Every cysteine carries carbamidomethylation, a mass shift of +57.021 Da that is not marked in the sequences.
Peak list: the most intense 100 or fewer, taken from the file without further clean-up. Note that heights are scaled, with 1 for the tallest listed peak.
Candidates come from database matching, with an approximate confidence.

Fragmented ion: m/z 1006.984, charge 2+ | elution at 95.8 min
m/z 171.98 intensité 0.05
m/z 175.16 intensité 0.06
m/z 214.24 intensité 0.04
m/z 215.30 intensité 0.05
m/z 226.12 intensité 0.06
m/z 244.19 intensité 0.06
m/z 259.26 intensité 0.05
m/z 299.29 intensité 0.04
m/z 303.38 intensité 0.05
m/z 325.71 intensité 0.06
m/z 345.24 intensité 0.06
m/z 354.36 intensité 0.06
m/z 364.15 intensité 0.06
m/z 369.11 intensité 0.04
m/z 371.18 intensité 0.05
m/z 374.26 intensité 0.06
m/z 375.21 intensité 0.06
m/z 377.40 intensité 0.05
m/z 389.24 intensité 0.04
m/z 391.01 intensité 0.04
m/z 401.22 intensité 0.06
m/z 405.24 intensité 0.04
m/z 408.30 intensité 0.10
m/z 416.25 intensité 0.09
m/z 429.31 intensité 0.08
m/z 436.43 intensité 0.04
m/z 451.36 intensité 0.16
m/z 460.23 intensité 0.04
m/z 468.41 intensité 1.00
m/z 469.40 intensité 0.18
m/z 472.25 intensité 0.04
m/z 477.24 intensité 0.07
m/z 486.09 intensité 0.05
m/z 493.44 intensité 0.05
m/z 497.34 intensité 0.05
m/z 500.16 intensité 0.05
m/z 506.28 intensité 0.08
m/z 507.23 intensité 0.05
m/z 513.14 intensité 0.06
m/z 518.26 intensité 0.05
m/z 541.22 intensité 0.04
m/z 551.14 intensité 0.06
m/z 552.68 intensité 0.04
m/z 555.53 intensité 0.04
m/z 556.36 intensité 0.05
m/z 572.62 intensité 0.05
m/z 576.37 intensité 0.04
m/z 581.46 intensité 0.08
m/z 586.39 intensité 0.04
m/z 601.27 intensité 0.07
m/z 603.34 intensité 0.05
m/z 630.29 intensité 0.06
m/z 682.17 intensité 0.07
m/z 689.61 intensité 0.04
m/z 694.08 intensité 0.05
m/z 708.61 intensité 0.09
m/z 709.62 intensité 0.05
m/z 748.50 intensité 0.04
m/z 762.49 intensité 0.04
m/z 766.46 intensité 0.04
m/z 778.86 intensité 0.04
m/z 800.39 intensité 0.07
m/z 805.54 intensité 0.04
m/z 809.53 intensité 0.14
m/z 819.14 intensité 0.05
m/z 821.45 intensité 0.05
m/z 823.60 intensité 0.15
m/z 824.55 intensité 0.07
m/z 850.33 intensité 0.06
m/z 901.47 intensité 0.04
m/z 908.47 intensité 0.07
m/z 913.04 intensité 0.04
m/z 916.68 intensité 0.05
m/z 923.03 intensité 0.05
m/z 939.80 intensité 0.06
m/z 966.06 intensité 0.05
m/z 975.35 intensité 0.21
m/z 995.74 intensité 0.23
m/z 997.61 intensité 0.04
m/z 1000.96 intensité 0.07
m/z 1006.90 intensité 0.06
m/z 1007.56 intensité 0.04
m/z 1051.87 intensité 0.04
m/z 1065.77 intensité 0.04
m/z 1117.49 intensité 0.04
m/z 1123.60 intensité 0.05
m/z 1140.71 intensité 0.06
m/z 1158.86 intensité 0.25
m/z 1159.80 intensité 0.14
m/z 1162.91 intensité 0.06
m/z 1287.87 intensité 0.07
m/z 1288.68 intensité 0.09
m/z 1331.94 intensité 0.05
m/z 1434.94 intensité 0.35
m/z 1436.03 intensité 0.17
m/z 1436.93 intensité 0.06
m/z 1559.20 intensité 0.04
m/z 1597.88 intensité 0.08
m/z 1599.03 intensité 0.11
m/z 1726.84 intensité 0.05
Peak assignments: 175.16 (y1 +R), 468.41 (y4 +PPV), 581.46 (y5 +I), 823.60 (y7 +EL), 995.74 (y9 +GD), 1158.86 (y10 +Y), 1287.87 (y11 +E), 1434.94 (y12 +F), 1597.88 (y13 +Y), 1726.84 (y14 +E), 416.25 (b4), 354.36 (y3-NH3), 451.36 (y4-NH3), 805.54 (y7-H2O), 1140.71 (y10-H2O), 259.26 (a3), 469.40 (y4 iso1), 824.55 (y7 iso1), 1159.80 (y10 iso1), 1436.03 (y12 iso1)
Likeliest peptide: ATNEYFEYGDELIPPVR (0.99)
Chemical formula: C92H133N21O30
Matched intensity: 42%
From protein: Cleavage and polyadenylation specificity factor-related protein (DR_A0069, Q9RZ85)
Residues: 295-311
Precursor neutral mass: 2011.953 Da
Order taken from the database: A1-N3, G9-D10, E11-L12, P14-V16

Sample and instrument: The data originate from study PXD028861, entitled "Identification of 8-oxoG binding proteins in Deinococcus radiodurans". The sample is from Deinococcus radiodurans R1 = ATCC 13939 = DSM 20539. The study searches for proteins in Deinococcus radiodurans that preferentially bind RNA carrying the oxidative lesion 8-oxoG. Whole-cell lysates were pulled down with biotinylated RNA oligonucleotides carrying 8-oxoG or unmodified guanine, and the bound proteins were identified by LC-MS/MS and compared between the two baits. Recorded for this sample: strain: R1 (ATCC 13939); material: whole-cell lysate; genotype: wild type; treatment: 8-oxoG-modified RNA bait; medium: TGY; time: harvested at OD600 0.8; extract: RNA affinity pull-down eluate. The digestion used trypsin. The peptide ions were fragmented by HCD. The fragment scans are low resolution (about ±0.5 m/z).